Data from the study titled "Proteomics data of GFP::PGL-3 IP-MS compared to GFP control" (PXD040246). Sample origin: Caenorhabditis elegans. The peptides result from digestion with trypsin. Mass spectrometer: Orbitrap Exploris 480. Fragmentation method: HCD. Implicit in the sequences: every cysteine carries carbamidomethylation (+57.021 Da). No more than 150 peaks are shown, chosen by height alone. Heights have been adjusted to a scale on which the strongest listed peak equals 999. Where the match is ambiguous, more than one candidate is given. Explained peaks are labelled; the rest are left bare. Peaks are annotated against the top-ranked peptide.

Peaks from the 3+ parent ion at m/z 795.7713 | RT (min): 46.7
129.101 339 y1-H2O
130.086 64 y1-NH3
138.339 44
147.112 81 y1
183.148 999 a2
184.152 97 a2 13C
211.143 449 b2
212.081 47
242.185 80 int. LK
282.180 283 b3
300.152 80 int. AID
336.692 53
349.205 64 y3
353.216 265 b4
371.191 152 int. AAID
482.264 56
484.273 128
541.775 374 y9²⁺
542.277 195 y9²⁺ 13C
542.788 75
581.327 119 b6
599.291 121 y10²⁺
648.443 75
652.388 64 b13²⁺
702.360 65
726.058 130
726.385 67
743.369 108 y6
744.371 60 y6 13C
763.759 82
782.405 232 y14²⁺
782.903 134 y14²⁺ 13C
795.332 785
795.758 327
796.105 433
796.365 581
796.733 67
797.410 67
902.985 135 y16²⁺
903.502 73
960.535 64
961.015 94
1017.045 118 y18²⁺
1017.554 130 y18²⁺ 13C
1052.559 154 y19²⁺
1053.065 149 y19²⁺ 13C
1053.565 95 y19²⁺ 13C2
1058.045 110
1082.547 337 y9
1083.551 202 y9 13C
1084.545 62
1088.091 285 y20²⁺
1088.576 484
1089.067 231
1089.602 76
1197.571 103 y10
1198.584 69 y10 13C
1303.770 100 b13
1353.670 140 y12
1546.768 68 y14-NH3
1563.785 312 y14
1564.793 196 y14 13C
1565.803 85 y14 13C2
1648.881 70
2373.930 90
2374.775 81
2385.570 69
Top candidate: PIAAIDLKPIGVDPLEHQETTK
Assignment confidence: 0.99
Modified residues: none
Molecular formula: C107H177N27O34
Calculated mass: 2384.2951 Da
Error: -1.3 ppm
Intensity explained: 61%
Bonds covered: 11 of 21
From protein: Insulin-degrading enzyme (CELE_F44E7.4, O16249)
Position in protein: 1043-1064
Protein's organism: Caenorhabditis elegans
Order taken from the database: P1-I2, I5-D6, L7-K8, P9-I10, G11-V12, P14-E16, H17-E19